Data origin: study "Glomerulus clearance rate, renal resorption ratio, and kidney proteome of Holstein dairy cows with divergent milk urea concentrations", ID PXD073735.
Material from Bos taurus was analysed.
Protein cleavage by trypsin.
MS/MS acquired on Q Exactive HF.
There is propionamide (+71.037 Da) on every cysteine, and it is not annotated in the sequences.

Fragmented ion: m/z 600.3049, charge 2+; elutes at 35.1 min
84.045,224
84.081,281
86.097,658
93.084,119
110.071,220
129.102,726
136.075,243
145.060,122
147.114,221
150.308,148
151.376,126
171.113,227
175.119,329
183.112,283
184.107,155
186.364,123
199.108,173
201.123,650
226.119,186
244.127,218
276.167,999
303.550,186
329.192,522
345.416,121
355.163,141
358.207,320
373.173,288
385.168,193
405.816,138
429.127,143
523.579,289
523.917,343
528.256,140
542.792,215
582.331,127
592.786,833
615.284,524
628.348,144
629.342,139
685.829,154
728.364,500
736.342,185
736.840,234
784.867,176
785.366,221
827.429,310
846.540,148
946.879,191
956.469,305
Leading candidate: DKEVISHDTR - firm, 99%
PTMs: none
Theoretical neutral mass: 1198.5942 Da
Explained intensity: 41%
Species: Bos taurus
Order not fixed by the main ion series: H7-D8
Peak annotations:
84.045,224 immonium E-H2O
84.081,281 immonium K-NH3
86.097,658 immonium L/I
93.084,119 unknown
110.071,220 immonium H
129.102,726 unknown
136.075,243 unknown
145.060,122 unknown
147.114,221 unknown
150.308,148 unknown
151.376,126 unknown
171.113,227 unknown
175.119,329 y1
183.112,283 unknown
184.107,155 unknown
186.364,123 unknown
199.108,173 unknown
201.123,650 unknown
226.119,186 b2-H2O
244.127,218 b2
276.167,999 y2
303.550,186 unknown
329.192,522 unknown
345.416,121 unknown
355.163,141 b3-H2O
358.207,320 unknown
373.173,288 b3
385.168,193 unknown
405.816,138 unknown
429.127,143 unknown
523.579,289 unknown
523.917,343 unknown
528.256,140 y4
542.792,215 y9^2+
582.331,127 unknown
592.786,833 unknown
615.284,524 y5
628.348,144 unknown
629.342,139 unknown
685.829,154 unknown
728.364,500 y6
736.342,185 unknown
736.840,234 unknown
784.867,176 unknown
785.366,221 unknown
827.429,310 y7
846.540,148 unknown
946.879,191 unknown
956.469,305 y8